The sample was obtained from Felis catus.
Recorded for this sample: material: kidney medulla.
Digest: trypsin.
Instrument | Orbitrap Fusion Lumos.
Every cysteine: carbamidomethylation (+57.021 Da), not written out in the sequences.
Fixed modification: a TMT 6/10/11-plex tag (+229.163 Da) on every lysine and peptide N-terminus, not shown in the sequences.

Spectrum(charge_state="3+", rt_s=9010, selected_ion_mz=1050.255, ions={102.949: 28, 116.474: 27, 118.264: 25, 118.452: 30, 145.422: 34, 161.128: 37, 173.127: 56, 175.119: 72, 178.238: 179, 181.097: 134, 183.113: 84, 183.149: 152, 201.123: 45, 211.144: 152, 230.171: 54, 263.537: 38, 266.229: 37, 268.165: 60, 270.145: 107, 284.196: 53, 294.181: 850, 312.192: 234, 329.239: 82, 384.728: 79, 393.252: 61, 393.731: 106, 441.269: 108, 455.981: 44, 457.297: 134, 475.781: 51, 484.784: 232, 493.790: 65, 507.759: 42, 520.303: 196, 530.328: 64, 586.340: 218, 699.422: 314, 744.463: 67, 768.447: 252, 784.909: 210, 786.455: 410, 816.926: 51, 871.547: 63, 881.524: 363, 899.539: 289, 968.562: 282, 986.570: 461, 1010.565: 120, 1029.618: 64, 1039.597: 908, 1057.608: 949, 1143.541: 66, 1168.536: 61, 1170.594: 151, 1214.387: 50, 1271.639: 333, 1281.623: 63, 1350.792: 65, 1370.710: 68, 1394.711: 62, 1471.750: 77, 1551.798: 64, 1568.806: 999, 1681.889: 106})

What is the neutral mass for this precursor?
That works out to 3147.743 Da: (m/z − 1.00728) × 3.

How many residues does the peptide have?
It contains 26 residues.

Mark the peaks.
- int. LS-CO, 173.127
- y_1, 175.119
- int. LS-H2O, 183.113
- int. PL-CO, 183.149
- int. LS, 201.123
- int. PL, 211.144
- whole tag, 230.171
- int. PLT-H2O, 294.181
- int. PLT, 312.192
- b_1, 329.239
- b_2, 457.297
- y_4, 530.328
- b_3, 586.340
- b_4, 699.422
- y_6, 744.463
- b_5-H2O, 768.447
- y_13 2+, 784.909
- b_5, 786.455
- a_6, 871.547
- y_7, 881.524
- b_6, 899.539
- b_7-H2O, 968.562
- b_7, 986.570
- y_8, 1010.565
- a_8, 1029.618
- b_8-H2O, 1039.597
- b_8, 1057.608
- y_9, 1170.594
- y_10, 1271.639
- b_11-H2O, 1350.792
- y_11, 1370.710
- y_12, 1471.750
- y_13, 1568.806
- y_14, 1681.889

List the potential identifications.
VQELSLSAPLTVLPTVTCEHTIEILR [99%]